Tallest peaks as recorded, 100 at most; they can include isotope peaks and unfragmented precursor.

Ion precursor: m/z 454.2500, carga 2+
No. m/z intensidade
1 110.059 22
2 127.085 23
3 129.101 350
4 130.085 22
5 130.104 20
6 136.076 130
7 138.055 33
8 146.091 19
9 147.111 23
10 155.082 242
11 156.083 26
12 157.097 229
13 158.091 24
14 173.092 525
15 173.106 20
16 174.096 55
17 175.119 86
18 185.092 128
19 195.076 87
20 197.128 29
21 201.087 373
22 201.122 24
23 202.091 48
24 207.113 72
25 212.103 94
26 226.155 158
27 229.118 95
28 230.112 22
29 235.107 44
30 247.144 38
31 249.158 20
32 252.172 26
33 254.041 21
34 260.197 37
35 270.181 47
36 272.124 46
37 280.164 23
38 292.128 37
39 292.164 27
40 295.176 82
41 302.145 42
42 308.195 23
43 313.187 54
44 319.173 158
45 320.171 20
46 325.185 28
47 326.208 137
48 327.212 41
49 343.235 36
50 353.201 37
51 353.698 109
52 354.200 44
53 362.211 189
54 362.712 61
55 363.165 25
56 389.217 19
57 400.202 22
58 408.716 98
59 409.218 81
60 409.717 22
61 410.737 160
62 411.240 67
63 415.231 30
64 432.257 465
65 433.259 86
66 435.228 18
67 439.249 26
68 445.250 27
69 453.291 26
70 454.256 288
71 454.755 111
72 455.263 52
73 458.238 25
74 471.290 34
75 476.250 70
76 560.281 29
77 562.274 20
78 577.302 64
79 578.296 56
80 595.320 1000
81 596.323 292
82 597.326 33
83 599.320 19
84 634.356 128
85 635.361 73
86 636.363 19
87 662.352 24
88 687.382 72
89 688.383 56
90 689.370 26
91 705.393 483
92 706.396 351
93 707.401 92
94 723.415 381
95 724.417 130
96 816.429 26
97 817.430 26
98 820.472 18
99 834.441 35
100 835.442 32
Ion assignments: y_1 at 175.119, y_3 at 319.173, y_4 at 432.257, y_5 at 595.320, y_6 at 723.415, y_6²⁺ at 362.211, y_7 at 820.472, y_7²⁺ at 410.737, b_2 at 185.092, b_3 at 313.187, b_4 at 476.250, y_1-NH3 at 158.091, y_3-NH3 at 302.145, y_4-NH3 at 415.231, y_5-NH3 at 578.296, y_6-NH3²⁺ at 353.698, b_4-H2O at 458.238, a_2 at 157.097, precursor-H2O²⁺ at 445.250, precursor²⁺ at 454.256, internal PK at 226.155, internal KY at 292.164, internal PKY at 389.217, imm Y at 136.076, y_6-NH3²⁺ 13C at 354.200, y_6²⁺ 13C at 362.712, y_7²⁺ 13C at 411.240, y_4 13C at 433.259, precursor²⁺ 13C at 454.755, y_5 13C at 596.323, y_5 13C2 at 597.326, y_6 13C at 724.417
Rank 1: SPKYLGSR
Reliability: probable, 90%
Also possible: none in contention
Mods: none; Elemental formula: C40H66N12O12; Calculated monoisotopic mass: 906.4923 Da; Mass error: -7.6 ppm; Matched intensity: 49%; Species: Homo sapiens; Neutral mass: 906.485 Da

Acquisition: Organism: Homo sapiens. Frag. method: HCD.